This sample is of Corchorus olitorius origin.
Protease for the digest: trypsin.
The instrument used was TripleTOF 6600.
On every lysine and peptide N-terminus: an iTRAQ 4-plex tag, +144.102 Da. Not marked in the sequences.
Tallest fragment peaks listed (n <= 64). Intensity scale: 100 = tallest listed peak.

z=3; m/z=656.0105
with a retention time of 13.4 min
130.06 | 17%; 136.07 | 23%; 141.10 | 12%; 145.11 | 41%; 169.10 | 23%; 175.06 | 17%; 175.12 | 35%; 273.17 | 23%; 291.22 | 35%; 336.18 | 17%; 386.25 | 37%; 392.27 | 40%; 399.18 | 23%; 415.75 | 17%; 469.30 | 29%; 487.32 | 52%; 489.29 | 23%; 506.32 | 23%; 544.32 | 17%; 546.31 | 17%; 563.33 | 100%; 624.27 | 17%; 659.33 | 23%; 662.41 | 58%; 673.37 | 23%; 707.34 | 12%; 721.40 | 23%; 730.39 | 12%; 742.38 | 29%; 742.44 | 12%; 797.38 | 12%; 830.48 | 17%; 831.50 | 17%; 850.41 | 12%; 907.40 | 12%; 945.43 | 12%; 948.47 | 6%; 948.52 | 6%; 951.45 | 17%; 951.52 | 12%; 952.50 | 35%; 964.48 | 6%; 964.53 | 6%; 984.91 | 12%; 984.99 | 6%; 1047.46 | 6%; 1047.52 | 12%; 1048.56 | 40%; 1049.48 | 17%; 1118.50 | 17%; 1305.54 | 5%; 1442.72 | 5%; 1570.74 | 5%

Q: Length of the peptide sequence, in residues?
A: Number of residues: 16.

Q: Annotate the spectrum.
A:
  291.22 y1 +K
  392.27 y2 +T
  506.32 y3 +N
  563.33 y4 +G
  662.41 y5 +V
  830.48 y7 +PA
  415.75 y7++
  273.17 b1 +Q
  386.25 b2 +I
  487.32 b3 +T
  673.37 b4 +W
  1049.48 b8
  489.29 y3-NH3
  546.31 y4-NH3
  469.30 b3-H2O
  742.38 b5-H2O
  945.43 b7-NH3
  1118.50 b9-H2O
  1442.72 b13-H2O
  169.10 internal PA
  145.11 whole tag

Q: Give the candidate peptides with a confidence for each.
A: QITWSSDSSPAVGNTK, probability 99%

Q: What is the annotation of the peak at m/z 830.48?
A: m/z 830.48 corresponds to y7, i.e. the last 7 residues (PAVGNTK), charge 1+.

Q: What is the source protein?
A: Pectin acetylesterase (COLO4_16728, A0A1R3JFX7), residues 319 to 334.